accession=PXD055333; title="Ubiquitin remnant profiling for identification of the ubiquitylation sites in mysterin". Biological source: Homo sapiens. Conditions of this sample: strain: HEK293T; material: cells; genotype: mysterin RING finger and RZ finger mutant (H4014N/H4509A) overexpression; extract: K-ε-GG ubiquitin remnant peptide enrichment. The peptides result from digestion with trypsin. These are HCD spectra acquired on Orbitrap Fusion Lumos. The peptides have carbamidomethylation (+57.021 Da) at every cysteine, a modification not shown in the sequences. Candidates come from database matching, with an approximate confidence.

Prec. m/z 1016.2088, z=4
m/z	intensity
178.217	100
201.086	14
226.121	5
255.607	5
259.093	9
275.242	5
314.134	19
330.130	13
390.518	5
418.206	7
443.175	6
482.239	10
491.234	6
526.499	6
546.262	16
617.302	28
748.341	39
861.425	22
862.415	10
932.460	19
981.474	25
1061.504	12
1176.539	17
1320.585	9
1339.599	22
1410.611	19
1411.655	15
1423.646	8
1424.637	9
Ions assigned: y3 +QDR = 418.206, y4 +Q = 546.262, y5 +A = 617.302, y6 +M = 748.341, y7 +I = 861.425, y8 +A = 932.460, y9 +E = 1061.504, y10 +D = 1176.539, y11 +Y = 1339.599, b3 +[+42.0106]-AAE = 314.134, b4 +E = 443.175, b11 = 1423.646, int AE = 201.086, int PQ = 226.121, int EE = 259.093, int AEE = 330.130, int PQQQ = 482.239
Likeliest peptide: [+42.0106]-AAEEPQQQK[+114.0429]QEPLGSDSEGVNCLAYDEAIMAQQDR (probable)
Theoretical neutral mass: 4060.8015 Da
Precursor mass error: +1.1 ppm
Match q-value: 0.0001
Organism: Homo sapiens
Neutral mass: 4060.806 Da
Residues whose order the peaks leave open: A1-E3, P5-E11, P12-A24, Q33-R35